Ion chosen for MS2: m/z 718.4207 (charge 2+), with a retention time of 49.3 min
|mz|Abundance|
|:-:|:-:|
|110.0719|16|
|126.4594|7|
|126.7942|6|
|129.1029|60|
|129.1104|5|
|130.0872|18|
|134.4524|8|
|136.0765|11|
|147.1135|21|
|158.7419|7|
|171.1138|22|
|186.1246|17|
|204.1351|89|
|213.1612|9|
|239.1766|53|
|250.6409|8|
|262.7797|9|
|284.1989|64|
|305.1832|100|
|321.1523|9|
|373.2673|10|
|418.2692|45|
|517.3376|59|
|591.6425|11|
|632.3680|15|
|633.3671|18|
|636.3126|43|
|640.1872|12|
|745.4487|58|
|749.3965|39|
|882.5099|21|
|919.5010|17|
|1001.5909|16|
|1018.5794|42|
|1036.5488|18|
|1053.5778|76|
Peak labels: 147.1135 y1 +K | 204.1351 y2 +G | 305.1832 y3 +T | 418.2692 y4 +L | 517.3376 y5 +V | 632.3680 y6 +D | 745.4487 y7 +I | 882.5099 y8 +H | 1053.5778 y10 +GN | 633.3671 y12(2+) +LV | 171.1138 b2 +IG | 284.1989 b3 +L | 919.5010 b9 | 1018.5794 b10 +V | 129.1029 y1-18 | 130.0872 y1-17 | 186.1246 y2-18 | 1036.5488 y10-17 | 213.1612 internal LV | 110.0719 immonium H
Call: IGLVGNHIDVLTGK
Probability correct: 0.99
Mods: none | Share of listed intensity explained: 76% | Source protein: ER degradation-enhancing alpha-mannosidase-like protein 2 (EDEM2, Q9BV94) | Species: Homo sapiens | Observed mass: 1434.827 Da | Order taken from the database: I1-G2, G5-N6

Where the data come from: The sample analysed here came from Homo sapiens. Fragmentation mode: HCD.